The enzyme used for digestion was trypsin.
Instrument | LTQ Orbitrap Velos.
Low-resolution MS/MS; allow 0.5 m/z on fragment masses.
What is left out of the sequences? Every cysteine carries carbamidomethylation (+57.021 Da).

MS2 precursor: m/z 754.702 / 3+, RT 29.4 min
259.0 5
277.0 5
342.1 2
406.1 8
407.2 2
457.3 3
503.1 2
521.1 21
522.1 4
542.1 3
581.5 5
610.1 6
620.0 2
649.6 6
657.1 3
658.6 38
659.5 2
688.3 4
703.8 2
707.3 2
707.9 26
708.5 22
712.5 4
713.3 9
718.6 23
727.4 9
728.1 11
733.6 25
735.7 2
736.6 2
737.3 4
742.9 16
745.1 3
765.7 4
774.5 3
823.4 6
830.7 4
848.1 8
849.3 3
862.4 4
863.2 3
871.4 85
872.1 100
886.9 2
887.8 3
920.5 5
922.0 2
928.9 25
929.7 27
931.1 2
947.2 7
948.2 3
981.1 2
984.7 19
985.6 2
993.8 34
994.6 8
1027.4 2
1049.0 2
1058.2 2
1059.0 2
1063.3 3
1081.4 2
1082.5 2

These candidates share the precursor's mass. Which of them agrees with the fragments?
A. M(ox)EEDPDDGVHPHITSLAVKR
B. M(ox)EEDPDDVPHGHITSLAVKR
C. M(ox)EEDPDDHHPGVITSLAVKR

The peptide is M(ox)EEDPDDVPHGHITSLAVKR (B). b and y ion matches: 18 for A, 22 for B and 20 for C.

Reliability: 0.99
Fragment assignments:
y7	774.5
y11 2+	610.1
y12 2+	658.6
y13 2+	707.9
y14 2+	765.7
y16 2+	871.4
y17 2+	928.9
y18 2+	993.8
b2	277.0
b3	406.1
b4	521.1
b7	848.1
b8	947.2
b12 2+	688.3
b13 2+	745.1
b17 2+	931.1
y18-H2O 2+	984.7
b2-H2O	259.0
b3 isotope	407.2
b4 isotope	522.1
b8 isotope	948.2